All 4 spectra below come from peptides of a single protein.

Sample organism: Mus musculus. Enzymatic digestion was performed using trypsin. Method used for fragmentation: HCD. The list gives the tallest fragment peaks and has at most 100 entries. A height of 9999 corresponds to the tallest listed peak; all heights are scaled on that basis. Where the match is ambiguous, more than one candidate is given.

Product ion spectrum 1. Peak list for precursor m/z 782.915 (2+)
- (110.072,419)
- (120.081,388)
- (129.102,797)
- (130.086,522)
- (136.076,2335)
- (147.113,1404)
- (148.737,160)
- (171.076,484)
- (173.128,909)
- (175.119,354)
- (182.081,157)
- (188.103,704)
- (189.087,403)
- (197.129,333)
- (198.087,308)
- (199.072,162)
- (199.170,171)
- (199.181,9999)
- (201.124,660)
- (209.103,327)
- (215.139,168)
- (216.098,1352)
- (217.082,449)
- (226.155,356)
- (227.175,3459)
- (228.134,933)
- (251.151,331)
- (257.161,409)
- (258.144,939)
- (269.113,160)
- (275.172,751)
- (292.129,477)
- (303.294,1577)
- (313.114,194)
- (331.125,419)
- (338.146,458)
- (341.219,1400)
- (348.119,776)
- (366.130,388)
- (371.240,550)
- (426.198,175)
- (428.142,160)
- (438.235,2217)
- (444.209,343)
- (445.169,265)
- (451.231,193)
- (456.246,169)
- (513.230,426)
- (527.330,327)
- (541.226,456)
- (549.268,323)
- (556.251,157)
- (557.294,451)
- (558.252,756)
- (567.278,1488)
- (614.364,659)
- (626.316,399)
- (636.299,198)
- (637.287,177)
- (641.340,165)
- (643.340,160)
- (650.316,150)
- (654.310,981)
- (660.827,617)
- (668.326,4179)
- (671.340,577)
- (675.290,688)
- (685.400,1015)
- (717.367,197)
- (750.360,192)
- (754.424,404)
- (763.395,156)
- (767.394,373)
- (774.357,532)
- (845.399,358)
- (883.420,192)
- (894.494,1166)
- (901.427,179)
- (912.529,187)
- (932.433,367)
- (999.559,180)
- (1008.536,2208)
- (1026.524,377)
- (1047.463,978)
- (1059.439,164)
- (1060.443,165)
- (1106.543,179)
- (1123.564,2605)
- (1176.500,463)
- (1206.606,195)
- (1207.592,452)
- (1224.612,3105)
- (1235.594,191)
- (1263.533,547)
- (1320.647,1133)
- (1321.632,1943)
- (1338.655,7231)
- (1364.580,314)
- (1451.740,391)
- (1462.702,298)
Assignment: IINTDNLLTEYQK (99%)
Ion assignments: y1-H2O 129.102, y1-NH3 130.086, imm(Y) 136.076, y1 147.113, int(NT-CO) 188.103, int(TD-CO) 189.087, int(LT-H2O) 197.129, int(NT-H2O) 198.087, int(TD-H2O) 199.072, a2 199.181, int(LT) 215.139, int(NT) 216.098, int(TD) 217.082, b2 227.175, int(IN) 228.134, y2-H2O 257.161, y2-NH3 258.144, y2 275.172, int(YQ) 292.129, int(NTD-H2O) 313.114, int(NTD) 331.125, b3 341.219, y3 438.235, int(INTD) 444.209, int(NTDN) 445.169, int(DNLL) 456.246, y4-H2O 549.268, b5 557.294, y4 567.278, a6 643.340, y5-H2O 650.316, b6-NH3 654.310, y11-H2O++ 660.827, y5 668.326, b6 671.340, y12-H2O++ 717.367, y6-H2O 763.395, b7-NH3 767.394, y7 894.494, y8 1008.536, y9-NH3 1106.543, y9 1123.564, y10-H2O 1206.606, y10-NH3 1207.592, y10 1224.612, y11-H2O 1320.647, y11-NH3 1321.632, y11 1338.655, y12 1451.740

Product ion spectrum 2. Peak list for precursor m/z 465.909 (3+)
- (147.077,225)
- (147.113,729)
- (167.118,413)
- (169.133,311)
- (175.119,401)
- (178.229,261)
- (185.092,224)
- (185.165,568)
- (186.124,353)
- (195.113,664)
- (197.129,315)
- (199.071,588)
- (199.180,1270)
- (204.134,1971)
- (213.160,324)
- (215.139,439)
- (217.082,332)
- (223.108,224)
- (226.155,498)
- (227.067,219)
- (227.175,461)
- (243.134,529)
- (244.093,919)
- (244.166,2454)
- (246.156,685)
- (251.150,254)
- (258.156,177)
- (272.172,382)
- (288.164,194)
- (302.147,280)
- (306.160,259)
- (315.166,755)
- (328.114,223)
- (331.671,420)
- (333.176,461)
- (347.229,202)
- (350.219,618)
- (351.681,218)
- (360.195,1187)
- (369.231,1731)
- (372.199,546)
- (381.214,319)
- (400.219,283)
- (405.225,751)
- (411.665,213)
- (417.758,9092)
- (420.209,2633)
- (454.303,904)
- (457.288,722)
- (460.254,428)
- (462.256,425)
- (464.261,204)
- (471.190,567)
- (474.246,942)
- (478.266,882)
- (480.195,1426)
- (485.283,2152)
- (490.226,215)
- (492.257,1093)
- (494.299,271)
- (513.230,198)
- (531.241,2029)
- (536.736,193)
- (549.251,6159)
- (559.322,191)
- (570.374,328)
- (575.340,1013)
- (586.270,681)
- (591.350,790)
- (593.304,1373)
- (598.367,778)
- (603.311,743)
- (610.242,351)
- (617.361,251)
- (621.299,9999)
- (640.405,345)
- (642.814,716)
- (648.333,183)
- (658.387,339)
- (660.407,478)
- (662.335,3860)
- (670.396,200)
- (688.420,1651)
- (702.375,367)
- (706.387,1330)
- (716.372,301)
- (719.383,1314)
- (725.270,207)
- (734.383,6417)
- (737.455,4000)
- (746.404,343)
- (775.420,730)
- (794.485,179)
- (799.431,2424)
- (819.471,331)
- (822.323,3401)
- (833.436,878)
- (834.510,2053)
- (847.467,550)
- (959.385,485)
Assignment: RTFSELIESEGK (99%)
Ion assignments: y1 147.113, y2-H2O 186.124, y2 204.134, b2 258.156, b5-H2O++ 302.147, y3-H2O 315.166, y6++ 331.671, y3 333.176, b3 405.225, y4 420.209, a4 464.261, b4-H2O 474.246, b4 492.257, y5-H2O 531.241, y5 549.251, a5 593.304, b5 621.299, y6 662.335, a6 706.387, b6-H2O 716.372, b6 734.383, y7 775.420, a7 819.471, b7 847.467
Another precursor seems to contribute: LLVIHPDC[Methylthio]QSAR (3+), giving y1 175.119, b2 227.175, y2 246.156, y5 610.242, y6 725.270, y7 822.323, y8 959.385

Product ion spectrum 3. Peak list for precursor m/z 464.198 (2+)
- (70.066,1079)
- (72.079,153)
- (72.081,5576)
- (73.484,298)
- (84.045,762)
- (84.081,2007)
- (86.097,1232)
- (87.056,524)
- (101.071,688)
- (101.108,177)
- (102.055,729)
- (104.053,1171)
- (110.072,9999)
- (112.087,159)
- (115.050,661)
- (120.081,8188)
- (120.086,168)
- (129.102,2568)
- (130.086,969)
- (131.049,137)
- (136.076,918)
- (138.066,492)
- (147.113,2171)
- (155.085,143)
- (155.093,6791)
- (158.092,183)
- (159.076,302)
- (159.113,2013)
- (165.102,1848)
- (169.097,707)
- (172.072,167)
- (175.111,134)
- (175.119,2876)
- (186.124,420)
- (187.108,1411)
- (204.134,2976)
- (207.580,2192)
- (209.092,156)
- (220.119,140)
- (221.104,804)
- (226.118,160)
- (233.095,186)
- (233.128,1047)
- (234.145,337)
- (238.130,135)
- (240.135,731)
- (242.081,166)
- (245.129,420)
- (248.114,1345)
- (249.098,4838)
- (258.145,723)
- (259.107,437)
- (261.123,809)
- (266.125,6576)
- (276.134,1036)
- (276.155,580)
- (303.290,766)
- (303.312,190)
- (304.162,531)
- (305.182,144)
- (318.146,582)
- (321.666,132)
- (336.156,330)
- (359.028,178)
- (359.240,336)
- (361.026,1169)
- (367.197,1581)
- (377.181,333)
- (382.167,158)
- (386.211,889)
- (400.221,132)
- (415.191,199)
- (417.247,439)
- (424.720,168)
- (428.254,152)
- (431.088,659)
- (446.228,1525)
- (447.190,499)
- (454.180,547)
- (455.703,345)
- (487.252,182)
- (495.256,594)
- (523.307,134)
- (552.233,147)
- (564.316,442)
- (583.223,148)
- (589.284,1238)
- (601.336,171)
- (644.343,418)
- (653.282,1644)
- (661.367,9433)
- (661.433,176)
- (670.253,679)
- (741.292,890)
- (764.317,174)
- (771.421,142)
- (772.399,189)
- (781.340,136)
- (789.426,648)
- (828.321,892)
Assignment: VSASEC[Methylthio]ASK (99%)
Ion assignments: imm(V) 72.081, imm(E-H2O) 84.045, imm(K-NH3) 84.081, imm(K) 101.108, imm(E) 102.055, y1-H2O 129.102, y1-NH3 130.086, y1 147.113, a2 159.113, b2-H2O 169.097, b2 187.108, y2 234.145, b3-H2O 240.135, b3 258.145, y3 305.182, y4 454.180, y5 583.223, y6 670.253, y7 741.292, y8 828.321
Another precursor seems to contribute: FQTM[Oxidation]EEK (2+), giving b2 276.134, y2 276.155, b3 377.181, y4 552.233, y5 653.282, y6 781.340

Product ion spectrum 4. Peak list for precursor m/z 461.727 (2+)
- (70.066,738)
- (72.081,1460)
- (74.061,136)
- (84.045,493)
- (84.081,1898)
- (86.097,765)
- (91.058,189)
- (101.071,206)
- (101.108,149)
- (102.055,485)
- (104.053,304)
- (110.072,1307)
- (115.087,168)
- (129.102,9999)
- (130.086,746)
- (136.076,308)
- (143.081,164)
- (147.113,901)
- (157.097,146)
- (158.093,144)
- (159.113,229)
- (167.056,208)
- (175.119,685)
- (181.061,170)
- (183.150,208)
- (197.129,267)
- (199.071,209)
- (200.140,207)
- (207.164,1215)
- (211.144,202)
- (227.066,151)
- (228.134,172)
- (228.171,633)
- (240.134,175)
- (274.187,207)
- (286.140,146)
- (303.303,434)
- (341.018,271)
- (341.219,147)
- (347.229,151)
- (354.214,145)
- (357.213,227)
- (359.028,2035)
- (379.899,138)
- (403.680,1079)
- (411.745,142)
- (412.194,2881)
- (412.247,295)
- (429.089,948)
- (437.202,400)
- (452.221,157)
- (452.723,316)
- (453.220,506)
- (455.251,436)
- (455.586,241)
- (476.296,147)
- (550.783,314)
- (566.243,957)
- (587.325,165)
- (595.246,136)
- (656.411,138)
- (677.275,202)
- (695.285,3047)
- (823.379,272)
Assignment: VKEEC[Methylthio]LR (99%)
Ion assignments: imm(V) 72.081, imm(E-H2O) 84.045, imm(K-NH3) 84.081, imm(L/I) 86.097, imm(K) 101.108, imm(E) 102.055, y1-NH3 158.093, y1 175.119, b2-NH3 211.144, b2 228.171, b3 357.213, y6-NH3++ 403.680, y6++ 412.194, y3 437.202, prec-H2O++ 452.723, y4 566.243, y5-H2O 677.275, y5 695.285, y6 823.379

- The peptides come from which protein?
  Little elongation complex subunit 1 (Ice1, E9Q286).